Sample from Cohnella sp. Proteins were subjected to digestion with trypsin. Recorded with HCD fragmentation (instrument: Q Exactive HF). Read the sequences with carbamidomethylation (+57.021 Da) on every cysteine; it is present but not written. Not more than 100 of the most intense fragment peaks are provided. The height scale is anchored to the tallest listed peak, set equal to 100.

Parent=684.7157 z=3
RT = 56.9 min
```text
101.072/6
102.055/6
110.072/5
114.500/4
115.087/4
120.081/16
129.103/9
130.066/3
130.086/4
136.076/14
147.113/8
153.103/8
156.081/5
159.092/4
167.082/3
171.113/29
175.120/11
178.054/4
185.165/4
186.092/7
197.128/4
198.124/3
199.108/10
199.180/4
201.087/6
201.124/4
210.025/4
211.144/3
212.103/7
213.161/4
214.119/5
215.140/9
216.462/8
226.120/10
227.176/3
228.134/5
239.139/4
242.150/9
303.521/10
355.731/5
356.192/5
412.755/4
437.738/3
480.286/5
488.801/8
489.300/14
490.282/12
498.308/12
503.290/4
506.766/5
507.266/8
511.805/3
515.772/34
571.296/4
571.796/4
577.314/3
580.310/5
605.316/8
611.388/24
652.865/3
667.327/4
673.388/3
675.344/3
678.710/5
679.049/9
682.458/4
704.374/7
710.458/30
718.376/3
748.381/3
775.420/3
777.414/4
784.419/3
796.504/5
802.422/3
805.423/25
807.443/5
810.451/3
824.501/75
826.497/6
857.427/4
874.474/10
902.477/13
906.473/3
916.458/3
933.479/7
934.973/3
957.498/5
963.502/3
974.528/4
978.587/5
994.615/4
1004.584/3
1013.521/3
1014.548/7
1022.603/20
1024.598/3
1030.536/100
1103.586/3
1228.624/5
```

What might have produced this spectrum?
RLIDIVNPTPQTVDALMR
Estimated probability: 99%
Close rivals: none

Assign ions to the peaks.
175.120 [y1 +R], 490.282 [y4 +ALM], 605.316 [y5 +D], 704.374 [y6 +V], 805.423 [y7 +T], 933.479 [y8 +Q], 1030.536 [y9 +P], 515.772 [y9++], 498.308 [b4], 611.388 [b5 +I], 710.458 [b6 +V], 355.731 [b6++], 824.501 [b7 +N], 412.755 [b7++], 1022.603 [b9 +PT], 511.805 [b9++], 916.458 [y8-NH3], 1013.521 [y9-NH3], 506.766 [y9-H2O++], 1004.584 [b9-H2O], 503.290 [b9-NH3++], 682.458 [a6], 796.504 [a7], 678.710 [precursor-H2O+++], 171.113 [internal-PT-CO], 185.165 [internal-IV-CO], 198.124 [internal-PQ-CO], 199.108 [internal-PT], 199.180 [internal-LI-CO], 201.124 [internal-TV], 212.103 [internal-NP], 213.161 [internal-IV], 214.119 [internal-VN], 226.120 [internal-PQ], 227.176 [internal-LI], 101.072 [imm. Q], 679.049 [precursor-H2O+++ M+1]

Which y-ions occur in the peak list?
y1, y4, y5, y6, y7, y8 and y9.

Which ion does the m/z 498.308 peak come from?
That's b4 at m/z 498.308, in other words the first 4 residues (RLID), charge 1+.